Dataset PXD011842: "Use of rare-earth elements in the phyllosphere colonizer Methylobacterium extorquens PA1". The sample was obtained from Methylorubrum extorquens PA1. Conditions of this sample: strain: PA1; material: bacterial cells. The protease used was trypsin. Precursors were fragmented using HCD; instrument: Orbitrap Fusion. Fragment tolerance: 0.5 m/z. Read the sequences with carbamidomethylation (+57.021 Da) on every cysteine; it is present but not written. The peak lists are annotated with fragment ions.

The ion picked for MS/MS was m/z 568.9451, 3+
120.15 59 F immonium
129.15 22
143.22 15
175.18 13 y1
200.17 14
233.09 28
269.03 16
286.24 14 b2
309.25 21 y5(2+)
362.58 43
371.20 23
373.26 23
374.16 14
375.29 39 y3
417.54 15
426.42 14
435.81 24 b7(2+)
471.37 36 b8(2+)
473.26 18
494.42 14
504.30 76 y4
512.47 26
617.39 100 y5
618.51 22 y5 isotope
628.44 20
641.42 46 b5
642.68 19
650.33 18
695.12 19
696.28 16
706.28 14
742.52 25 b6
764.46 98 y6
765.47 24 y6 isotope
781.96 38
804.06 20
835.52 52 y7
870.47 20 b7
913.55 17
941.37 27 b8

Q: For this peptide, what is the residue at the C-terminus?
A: Arginine [R].

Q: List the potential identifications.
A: ERPEETQAFIEAER (99%)

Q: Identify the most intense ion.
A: The ion at m/z 617.39 is y5, corresponding to the last 5 residues (IEAER), charge 1+.

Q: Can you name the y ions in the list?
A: y1, y3, y4, y5, y6 and y7.

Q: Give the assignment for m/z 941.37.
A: The signal at m/z 941.37 is annotated b8: the first 8 residues (ERPEETQA), charge 1+.

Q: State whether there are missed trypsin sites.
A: No.